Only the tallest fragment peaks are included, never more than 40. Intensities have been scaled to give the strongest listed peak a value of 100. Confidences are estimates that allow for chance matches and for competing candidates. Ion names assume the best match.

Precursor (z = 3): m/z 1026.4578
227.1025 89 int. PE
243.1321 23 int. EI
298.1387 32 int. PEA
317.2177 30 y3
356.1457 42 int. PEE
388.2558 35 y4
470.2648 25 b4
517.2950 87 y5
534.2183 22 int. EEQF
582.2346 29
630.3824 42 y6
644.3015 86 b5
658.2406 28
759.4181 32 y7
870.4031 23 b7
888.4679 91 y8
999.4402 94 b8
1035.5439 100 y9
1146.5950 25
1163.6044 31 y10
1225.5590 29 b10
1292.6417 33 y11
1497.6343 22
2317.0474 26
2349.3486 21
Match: ILQDC[Propionamide]PEEPEAMNDEEQFEEIEAIGK [fairly high, 90%]
Mods: propionamide on C5
Theoretical neutral mass: 3076.3529 Da
Backbone bonds with an ion: 14 of 25
Taxon: Mus musculus
Observed mass: 3076.352 Da
Order not fixed by the main ion series: I1-D4, P6-E7, P9-E10, A11-E15, I24-K26

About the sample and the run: Species sampled: Mus musculus. Experimental condition: strain: Pkd1 flox/flox; Pax8rtTA; TetOCre; material: primary kidney cell culture; extract: anti-Anks3 immunoprecipitate, 75 kDa gel band. Digested with trypsin. Mass spectrometer: Q Exactive Plus.